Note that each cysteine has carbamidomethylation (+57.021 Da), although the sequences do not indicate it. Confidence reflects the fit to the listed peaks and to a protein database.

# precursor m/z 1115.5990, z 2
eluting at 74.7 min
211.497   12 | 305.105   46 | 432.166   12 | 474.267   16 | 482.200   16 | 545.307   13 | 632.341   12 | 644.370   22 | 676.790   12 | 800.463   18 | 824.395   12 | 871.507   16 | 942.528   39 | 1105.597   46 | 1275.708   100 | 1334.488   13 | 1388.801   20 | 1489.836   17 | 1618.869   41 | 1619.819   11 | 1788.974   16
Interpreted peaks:
| m/z | ion |
|---|---|
| 474.27 | y_5 |
| 545.31 | y_6 +A |
| 644.37 | y_7 +V |
| 800.46 | y_9 +GV |
| 871.51 | y_10 +A |
| 942.53 | y_11 +A |
| 1105.60 | y_12 +Y |
| 1275.71 | y_14 +GL |
| 1388.80 | y_15 +I |
| 1489.84 | y_16 +T |
| 1618.87 | y_17 +E |
| 1788.97 | y_19 +GL |
| 482.20 | b_6-NH3 |
| 824.40 | b_9-H2O |
Peptide: AAANNGLETIGLYAAGVVAANAAK
Estimated confidence: confident
Not ruled out: none found
Modifications: none | Elemental formula: C97H160N28O32 | Mass error: +3.6 ppm | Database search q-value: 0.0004 | Source protein: Uncharacterized protein (SMACR_01891, A0A8S8ZX38) | Position in protein: 69-92 | Precursor neutral mass: 2229.183 Da | Order not shown by the fragments: A1-N5, G6-L7, G11-L12, G16-V17, A20-K24

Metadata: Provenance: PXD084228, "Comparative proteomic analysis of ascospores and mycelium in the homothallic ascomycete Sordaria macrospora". The sample was sourced from Sordaria macrospora. The sample: genotype: wild type; medium: SWG medium. The enzyme used for digestion was trypsin. Setup: Q Exactive HF, HCD.